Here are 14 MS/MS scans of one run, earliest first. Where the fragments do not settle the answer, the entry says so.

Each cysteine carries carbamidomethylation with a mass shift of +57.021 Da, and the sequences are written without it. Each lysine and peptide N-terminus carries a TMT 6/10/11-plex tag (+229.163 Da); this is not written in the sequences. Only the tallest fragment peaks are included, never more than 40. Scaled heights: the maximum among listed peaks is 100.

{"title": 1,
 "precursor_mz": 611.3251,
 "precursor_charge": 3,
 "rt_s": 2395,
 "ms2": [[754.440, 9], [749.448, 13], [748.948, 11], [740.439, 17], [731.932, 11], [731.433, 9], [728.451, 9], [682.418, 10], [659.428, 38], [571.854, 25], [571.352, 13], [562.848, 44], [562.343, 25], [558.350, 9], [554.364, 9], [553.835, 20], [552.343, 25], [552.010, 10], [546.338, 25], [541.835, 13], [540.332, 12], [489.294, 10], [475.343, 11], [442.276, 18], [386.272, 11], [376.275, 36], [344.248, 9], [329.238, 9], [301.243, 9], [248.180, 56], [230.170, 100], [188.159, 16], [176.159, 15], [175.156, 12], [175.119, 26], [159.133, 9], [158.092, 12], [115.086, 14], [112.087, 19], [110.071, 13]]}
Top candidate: VRS[+79.9663]PTRS[+79.9663]PSVK
Chance of being right: 0.90
Other contenders: n/a
Theoretical neutral mass: 1830.9524 Da
Error: +0.6 ppm
Cleavages seen: 4 of 10
Fragment assignments:
ion	m/z
y1+	376.275
y2+	475.343
y4+	659.428
b1+	329.238
y5-H3PO4+	728.451
y8-H3PO4++	541.835
b3-H3PO4+	554.364
a1+	301.243
R-NH3 immonium	112.087
intact tag	230.170

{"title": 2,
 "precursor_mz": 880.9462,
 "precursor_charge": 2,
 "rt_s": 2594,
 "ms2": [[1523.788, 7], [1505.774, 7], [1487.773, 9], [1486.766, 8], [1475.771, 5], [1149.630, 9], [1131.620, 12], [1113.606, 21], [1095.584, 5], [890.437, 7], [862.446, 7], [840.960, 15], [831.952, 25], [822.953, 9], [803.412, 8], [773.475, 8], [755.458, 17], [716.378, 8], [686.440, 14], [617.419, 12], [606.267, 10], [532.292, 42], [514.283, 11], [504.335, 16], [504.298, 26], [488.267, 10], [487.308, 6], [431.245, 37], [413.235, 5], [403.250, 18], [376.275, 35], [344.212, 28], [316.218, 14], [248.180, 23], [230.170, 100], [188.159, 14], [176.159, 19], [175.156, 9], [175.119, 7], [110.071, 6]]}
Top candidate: NSTPSSSSS[+79.9663]LQK
Chance of being right: 0.85
Other contenders: NSTPSSSS[+79.9663]SLQK (0.10)
Theoretical neutral mass: 1759.8759 Da
Error: +1.1 ppm
Cleavages seen: 9 of 11
Fragment assignments for the first candidate:
ion	m/z
y1+	376.275
y2+	504.335
y3+	617.419
b1+	344.212
b2+	431.245
b3+	532.292
b5+	716.378
b6+	803.412
b7+	890.437
y2-NH3+	487.308
y4-H3PO4+	686.440
y5-H3PO4+	773.475
y9-H3PO4+	1131.620
b2-H2O+	413.235
b3-H2O+	514.283
a1+	316.218
a2+	403.250
a3+	504.298
a7+	862.446
precursor-H3PO4++	831.952
intact tag	230.170

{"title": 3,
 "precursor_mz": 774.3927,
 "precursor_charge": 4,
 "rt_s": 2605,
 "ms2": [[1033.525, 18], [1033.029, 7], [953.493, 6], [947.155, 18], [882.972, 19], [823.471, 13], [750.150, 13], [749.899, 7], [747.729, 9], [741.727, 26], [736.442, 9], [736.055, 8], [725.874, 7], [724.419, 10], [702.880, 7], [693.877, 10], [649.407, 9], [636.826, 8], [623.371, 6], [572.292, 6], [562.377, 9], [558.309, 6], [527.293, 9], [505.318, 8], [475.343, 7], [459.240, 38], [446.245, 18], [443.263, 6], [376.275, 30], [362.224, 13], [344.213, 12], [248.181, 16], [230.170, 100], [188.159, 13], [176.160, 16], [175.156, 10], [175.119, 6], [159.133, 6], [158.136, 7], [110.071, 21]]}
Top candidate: TDGS[+79.9663]QKTESSTEGKEQEEK
Chance of being right: 0.25
Other contenders: TDGSQKTES[+79.9663]STEGKEQEEK (0.10); TDGSQKTESS[+79.9663]TEGKEQEEK (0.10); TDGSQKTESST[+79.9663]EGKEQEEK (0.05)
Fragment assignments for the first candidate:
ion	m/z
y1+	376.275
y2+	505.318
b2+	446.245
b4-H3PO4+	572.292
precursor-H3PO4++++	749.899
intact tag	230.170
precursor-H3PO4++++ M+1	750.150

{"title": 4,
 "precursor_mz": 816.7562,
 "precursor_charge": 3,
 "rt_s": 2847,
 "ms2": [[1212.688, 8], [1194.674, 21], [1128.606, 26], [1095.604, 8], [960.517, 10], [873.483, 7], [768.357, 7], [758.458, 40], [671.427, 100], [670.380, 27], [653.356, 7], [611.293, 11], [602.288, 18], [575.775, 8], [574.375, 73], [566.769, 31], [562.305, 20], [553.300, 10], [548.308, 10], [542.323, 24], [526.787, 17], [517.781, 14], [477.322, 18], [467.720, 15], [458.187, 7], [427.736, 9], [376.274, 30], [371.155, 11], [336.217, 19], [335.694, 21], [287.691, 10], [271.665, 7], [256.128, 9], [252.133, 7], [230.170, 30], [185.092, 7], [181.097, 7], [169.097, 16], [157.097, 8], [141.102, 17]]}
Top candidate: RS[+79.9663]SQPSPTAVPASDSPPTK
Chance of being right: 0.50
Other contenders: RSS[+79.9663]QPSPTAVPASDSPPTK (0.50)
Fragment assignments for the first candidate:
ion	m/z
y1+	376.274
y2+	477.322
y3+	574.375
y3++	287.691
y4+	671.427
y4++	336.217
y5+	758.458
y6+	873.483
y7+	960.517
y9+	1128.606
b4+	768.357
b8++	575.775
b9++	611.293
b3-H3PO4+	542.323
b3-H3PO4++	271.665
b4-H3PO4+	670.380
b4-H3PO4++	335.694
b6-H3PO4++	427.736
b6-H2O++	467.720
b8-H3PO4++	526.787
b8-H2O++	566.769
b9-H3PO4++	562.305
b9-H2O++	602.288
internal PA-CO	141.102
internal PS-CO	157.097
internal PA	169.097
internal PS	185.092
internal PAS	256.128
internal PASD	371.155
internal PASDS	458.187
internal PSPTAV	553.300
intact tag	230.170

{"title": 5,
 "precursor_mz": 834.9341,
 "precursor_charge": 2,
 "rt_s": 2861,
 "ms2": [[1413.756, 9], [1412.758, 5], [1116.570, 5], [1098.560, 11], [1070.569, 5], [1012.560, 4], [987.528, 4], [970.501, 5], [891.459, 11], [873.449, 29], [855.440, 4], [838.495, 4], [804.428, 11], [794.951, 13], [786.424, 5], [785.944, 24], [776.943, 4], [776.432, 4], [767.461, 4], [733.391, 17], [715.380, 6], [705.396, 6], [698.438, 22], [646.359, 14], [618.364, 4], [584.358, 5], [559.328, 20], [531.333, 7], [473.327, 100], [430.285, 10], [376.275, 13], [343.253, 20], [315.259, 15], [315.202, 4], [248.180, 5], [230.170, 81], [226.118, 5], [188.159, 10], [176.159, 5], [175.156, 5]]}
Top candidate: LSESSAS[+79.9663]PQPK
Chance of being right: 0.99
Other contenders: n/a
Theoretical neutral mass: 1667.8537 Da
Error: -0.0 ppm
Cleavages seen: 9 of 10
Fragment assignments:
ion	m/z
y1+	376.275
y2+	473.327
y4+	698.438
b1+	343.253
b2+	430.285
b3+	559.328
b4+	646.359
b5+	733.391
b6+	804.428
y3-NH3+	584.358
y5-H3PO4+	767.461
y6-H3PO4+	838.495
y8-H3PO4+	1012.560
b5-H2O+	715.380
b6-H2O+	786.424
b7-H3PO4+	873.449
b8-H3PO4+	970.501
b9-H3PO4+	1098.560
a1+	315.259
a3+	531.333
a4+	618.364
a5+	705.396
a6+	776.432
precursor-H3PO4++	785.944
internal PQ	226.118
intact tag	230.170

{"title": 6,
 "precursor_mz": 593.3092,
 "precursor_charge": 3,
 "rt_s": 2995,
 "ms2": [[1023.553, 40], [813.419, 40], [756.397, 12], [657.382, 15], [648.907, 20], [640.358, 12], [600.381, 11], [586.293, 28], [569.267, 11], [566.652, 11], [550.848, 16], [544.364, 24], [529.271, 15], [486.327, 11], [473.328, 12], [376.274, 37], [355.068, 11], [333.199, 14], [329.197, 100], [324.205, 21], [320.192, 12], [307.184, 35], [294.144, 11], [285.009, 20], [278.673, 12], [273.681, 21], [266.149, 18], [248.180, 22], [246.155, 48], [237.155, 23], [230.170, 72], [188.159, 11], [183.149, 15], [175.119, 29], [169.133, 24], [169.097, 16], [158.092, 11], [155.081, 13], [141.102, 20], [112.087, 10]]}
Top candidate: SRT[+79.9663]TPLGGLGPGEAR
Chance of being right: 0.55
Other contenders: SRTT[+79.9663]PLGGLGPGEAR (0.35); S[+79.9663]RTTPLGGLGPGEAR (0.05)
Fragment assignments for the first candidate:
ion	m/z
y1+	175.119
y2+	246.155
y5+	529.271
y6+	586.293
y8+	756.397
y9+	813.419
y11+	1023.553
b2++	237.155
y1-NH3+	158.092
y6-NH3+	569.267
b3-H3PO4++	278.673
b4-H3PO4+	657.382
b4-H3PO4++	329.197
internal GP	155.081
R-NH3 immonium	112.087
intact tag	230.170

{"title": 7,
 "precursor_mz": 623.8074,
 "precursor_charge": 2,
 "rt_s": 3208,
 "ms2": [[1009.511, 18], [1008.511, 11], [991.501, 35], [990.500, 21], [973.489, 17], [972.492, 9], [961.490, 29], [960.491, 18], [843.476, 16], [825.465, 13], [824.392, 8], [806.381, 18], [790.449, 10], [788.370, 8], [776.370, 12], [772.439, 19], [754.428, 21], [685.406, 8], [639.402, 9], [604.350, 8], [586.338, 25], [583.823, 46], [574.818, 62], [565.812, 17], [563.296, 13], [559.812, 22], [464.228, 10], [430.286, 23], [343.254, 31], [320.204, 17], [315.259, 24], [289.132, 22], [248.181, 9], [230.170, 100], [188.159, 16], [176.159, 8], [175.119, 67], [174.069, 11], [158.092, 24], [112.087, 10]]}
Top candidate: LSSS[+79.9663]VSAMR
Chance of being right: 0.70
Other contenders: LSS[+79.9663]SVSAMR (0.25)
Fragment assignments for the first candidate:
ion	m/z
y1+	175.119
y4+	464.228
y5+	563.296
b1+	343.254
b2+	430.286
y1-NH3+	158.092
y2-NH3+	289.132
y8-H3PO4+	806.381
b4-H3PO4+	586.338
b5-H3PO4+	685.406
b6-H3PO4+	772.439
b7-H3PO4+	843.476
a1+	315.259
precursor-H3PO4++	574.818
R-NH3 immonium	112.087
intact tag	230.170

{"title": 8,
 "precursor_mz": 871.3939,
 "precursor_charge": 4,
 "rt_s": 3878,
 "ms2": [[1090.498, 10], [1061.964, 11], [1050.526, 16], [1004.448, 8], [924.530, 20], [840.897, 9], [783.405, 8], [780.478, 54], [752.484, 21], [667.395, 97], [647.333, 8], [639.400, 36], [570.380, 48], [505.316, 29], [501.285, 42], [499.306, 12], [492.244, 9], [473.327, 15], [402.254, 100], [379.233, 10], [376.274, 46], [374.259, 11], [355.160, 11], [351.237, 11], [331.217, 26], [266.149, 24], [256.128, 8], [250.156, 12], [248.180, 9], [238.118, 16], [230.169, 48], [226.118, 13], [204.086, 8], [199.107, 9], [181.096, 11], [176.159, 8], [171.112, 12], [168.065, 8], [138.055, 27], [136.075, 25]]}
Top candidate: TAPPALPTGYDSEEEEESRPM[+15.9949]S[+79.9663]YDEK
Chance of being right: 0.20
Other contenders: TAPPALPTGYDS[+79.9663]EEEEESRPM[+15.9949]SYDEK (0.20); TAPPALPT[+79.9663]GYDSEEEEESRPM[+15.9949]SYDEK (0.15); TAPPALPTGYDSEEEEES[+79.9663]RPM[+15.9949]SYDEK (0.15)
Fragment assignments for the first candidate:
ion	m/z
y1+	376.274
y2+	505.316
y4+	783.405
b1+	331.217
b2+	402.254
b3+	499.306
b5+	667.395
b6+	780.478
a2+	374.259
a5+	639.400
a6+	752.484
internal PT-CO	171.112
internal PT-H2O	181.096
internal PT	199.107
internal PTG-H2O	238.118
internal PTG	256.128
internal APP	266.149
internal PPAL	379.233
Y immonium	136.075
intact tag	230.169

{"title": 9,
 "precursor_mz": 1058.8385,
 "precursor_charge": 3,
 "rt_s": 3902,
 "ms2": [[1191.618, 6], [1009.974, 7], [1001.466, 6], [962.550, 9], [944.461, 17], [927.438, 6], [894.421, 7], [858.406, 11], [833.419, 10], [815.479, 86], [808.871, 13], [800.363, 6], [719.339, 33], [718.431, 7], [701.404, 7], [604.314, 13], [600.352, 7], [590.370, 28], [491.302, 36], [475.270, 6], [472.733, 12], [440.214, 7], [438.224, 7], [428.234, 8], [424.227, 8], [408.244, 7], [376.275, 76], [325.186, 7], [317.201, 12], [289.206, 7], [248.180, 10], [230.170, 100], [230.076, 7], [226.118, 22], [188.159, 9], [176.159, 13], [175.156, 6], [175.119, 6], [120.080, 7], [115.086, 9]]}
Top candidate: SSAEDRS[+79.9663]PENTGSSVAVDNFPQVDK
Chance of being right: 0.95
Other contenders: n/a
Theoretical neutral mass: 3173.4920 Da
Error: +0.5 ppm
Cleavages seen: 12 of 24
Fragment assignments:
ion	m/z
y1+	376.275
y2+	491.302
y3+	590.370
y4+	718.431
y5+	815.479
y5++	408.244
y6+	962.550
y8+	1191.618
b1+	317.201
b3+	475.270
b4+	604.314
b5+	719.339
b6++	438.224
y4-NH3+	701.404
b6-NH3+	858.406
b7-H3PO4+	944.461
b7-H3PO4++	472.733
b14-H3PO4++	808.871
a1+	289.206
internal PQ	226.118
internal DN	230.076
internal PQV	325.186
internal PQVD	440.214
F immonium	120.080
intact tag	230.170

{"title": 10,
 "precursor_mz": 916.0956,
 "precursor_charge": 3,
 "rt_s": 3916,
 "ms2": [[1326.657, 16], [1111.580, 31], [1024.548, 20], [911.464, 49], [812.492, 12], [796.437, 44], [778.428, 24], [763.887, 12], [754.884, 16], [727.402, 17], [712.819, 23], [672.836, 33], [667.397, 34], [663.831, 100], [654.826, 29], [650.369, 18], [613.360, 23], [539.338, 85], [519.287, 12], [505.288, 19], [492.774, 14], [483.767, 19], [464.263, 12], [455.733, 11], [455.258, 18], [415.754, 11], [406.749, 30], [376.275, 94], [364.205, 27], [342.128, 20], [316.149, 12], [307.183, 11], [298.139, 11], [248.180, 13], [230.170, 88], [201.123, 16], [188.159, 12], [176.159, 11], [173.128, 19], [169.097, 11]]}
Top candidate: RTGS[+79.9663]NISGASS[+79.9663]DISLDEQYK
Chance of being right: 0.40
Other contenders: RTGS[+79.9663]NISGAS[+79.9663]SDISLDEQYK (0.25); RT[+79.9663]GSNISGASS[+79.9663]DISLDEQYK (0.20); RT[+79.9663]GSNISGAS[+79.9663]SDISLDEQYK (0.10)
Fragment assignments for the first candidate:
ion	m/z
y1+	376.275
y2+	539.338
y3+	667.397
y4+	796.437
y5+	911.464
y6+	1024.548
y7+	1111.580
y3-NH3+	650.369
y4-H2O+	778.428
b4-H3PO4+	613.360
b4-H3PO4++	307.183
b5-H3PO4+	727.402
b5-H3PO4++	364.205
b7-H3PO4++	464.263
b8-H3PO4++	492.774
b12-H3PO4++	712.819
internal IS-CO	173.128
internal IS	201.123
internal DIS-H2O	298.139
internal DIS	316.149
intact tag	230.170

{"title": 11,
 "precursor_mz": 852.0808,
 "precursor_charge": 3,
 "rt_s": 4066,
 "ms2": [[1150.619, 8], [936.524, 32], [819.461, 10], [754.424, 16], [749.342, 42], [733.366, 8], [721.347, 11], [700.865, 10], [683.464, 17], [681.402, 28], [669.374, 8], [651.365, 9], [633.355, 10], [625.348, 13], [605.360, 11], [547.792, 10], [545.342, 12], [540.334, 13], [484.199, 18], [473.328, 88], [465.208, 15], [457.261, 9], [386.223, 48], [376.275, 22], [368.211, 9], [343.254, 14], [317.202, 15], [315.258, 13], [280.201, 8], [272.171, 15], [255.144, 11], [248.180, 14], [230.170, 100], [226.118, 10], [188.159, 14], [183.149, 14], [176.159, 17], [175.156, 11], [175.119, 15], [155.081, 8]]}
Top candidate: SS[+79.9663]PPAPPLPPGSGS[+79.9663]PGTPQALPR
Chance of being right: 0.75
Other contenders: SS[+79.9663]PPAPPLPPGS[+79.9663]GSPGTPQALPR (0.10)
Fragment assignments for the first candidate:
ion	m/z
y1+	175.119
y2+	272.171
y6+	681.402
y9+	936.524
b1+	317.202
b2+	484.199
b5+	749.342
y2-NH3+	255.144
y15-H3PO4++	700.865
b2-H3PO4+	386.223
b5-H3PO4+	651.365
a5+	721.347
intact tag	230.170

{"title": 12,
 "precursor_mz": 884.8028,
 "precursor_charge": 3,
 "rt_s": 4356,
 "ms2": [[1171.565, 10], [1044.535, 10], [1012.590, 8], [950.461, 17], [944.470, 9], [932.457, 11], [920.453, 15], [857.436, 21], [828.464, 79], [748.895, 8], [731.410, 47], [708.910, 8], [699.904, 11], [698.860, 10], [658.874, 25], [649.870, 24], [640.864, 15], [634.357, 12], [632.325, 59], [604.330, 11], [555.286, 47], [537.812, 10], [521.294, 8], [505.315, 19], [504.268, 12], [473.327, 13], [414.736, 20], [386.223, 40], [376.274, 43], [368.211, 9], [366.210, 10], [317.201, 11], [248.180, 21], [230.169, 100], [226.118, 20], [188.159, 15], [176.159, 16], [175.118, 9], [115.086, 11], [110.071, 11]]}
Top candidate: SS[+79.9663]PKSEIEVISEPPEEK
Chance of being right: 0.90
Other contenders: SSPKS[+79.9663]EIEVISEPPEEK (0.05)
Theoretical neutral mass: 2651.3915 Da
Error: -1.9 ppm
Cleavages seen: 8 of 16
Fragment assignments for the first candidate:
ion	m/z
y1+	376.274
y2+	505.315
y3+	634.357
y4+	731.410
y4++	366.210
y5+	828.464
y5++	414.736
y7+	1044.535
b1+	317.201
b8++	698.860
b2-H3PO4+	386.223
b5-H2O++	504.268
b8-H3PO4++	649.870
intact tag	230.169

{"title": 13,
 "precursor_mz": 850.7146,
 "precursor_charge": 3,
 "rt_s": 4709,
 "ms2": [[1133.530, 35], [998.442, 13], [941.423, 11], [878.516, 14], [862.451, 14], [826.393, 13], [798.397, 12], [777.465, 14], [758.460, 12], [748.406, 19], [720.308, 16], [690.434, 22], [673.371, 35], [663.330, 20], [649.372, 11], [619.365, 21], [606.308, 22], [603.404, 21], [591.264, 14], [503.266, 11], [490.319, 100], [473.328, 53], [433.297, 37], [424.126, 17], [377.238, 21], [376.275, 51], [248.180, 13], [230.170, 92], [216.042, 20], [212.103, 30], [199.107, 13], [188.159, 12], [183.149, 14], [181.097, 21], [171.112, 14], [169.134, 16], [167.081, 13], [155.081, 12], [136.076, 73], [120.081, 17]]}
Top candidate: FLEENS[+79.9663]SDPTY[+79.9663]TSSLGGK
Chance of being right: 0.20
Other contenders: FLEENSS[+79.9663]DPT[+79.9663]YTSSLGGK (0.20); FLEENSS[+79.9663]DPTY[+79.9663]TSSLGGK (0.20); FLEENS[+79.9663]SDPT[+79.9663]YTSSLGGK (0.20)
Fragment assignments for the first candidate:
ion	m/z
y1+	376.275
y2+	433.297
y4+	603.404
y5+	690.434
y6+	777.465
y7+	878.516
b1+	377.238
b2+	490.319
b3+	619.365
b4+	748.406
b5+	862.451
b8-H3PO4+	1133.530
internal LG	171.112
internal PT-H2O	181.097
internal PT	199.107
F immonium	120.081
Y immonium	136.076
Y(ph) immonium	216.042
intact tag	230.170

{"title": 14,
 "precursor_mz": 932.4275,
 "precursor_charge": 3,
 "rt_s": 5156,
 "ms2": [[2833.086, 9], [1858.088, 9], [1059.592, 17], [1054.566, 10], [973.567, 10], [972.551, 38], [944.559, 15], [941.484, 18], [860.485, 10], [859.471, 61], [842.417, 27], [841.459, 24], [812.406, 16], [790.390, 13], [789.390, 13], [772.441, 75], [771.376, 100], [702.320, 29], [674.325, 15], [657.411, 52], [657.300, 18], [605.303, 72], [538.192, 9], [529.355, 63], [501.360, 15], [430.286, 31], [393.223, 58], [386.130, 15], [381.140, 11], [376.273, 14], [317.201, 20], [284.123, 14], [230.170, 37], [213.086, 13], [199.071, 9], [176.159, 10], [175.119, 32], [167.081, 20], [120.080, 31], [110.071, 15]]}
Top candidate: SLVQDSLSTNSS[+79.9663]DLVAPS[+79.9663]PDAFR
Chance of being right: 0.40
Other contenders: SLVQDSLSTNS[+79.9663]SDLVAPS[+79.9663]PDAFR (0.35); SLVQDSLST[+79.9663]NSSDLVAPS[+79.9663]PDAFR (0.20)
Fragment assignments for the first candidate:
ion	m/z
y1+	175.119
y3+	393.223
y5+	605.303
b1+	317.201
b2+	430.286
b3+	529.355
b4+	657.411
b5+	772.441
b6+	859.471
b7+	972.551
b8+	1059.592
y6-H3PO4+	674.325
y7-H3PO4+	771.376
y8-H3PO4+	842.417
y9-H3PO4+	941.484
y10-H3PO4+	1054.566
b6-H2O+	841.459
a3+	501.360
a7+	944.559
internal PD	213.086
internal PDA	284.123
F immonium	120.080
intact tag	230.170

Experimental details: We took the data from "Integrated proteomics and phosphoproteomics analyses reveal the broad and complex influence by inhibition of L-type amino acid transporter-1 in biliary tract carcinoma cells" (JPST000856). Species of origin: Homo sapiens. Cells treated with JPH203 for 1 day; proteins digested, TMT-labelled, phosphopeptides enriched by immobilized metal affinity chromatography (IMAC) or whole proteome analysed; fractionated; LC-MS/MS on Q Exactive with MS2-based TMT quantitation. Experimental condition: strain: KKU-213; material: biliary tract cancer cells; extract: IMAC phosphopeptide enrichment. The enzyme used for digestion was trypsin. The mass spectrometer was Q Exactive.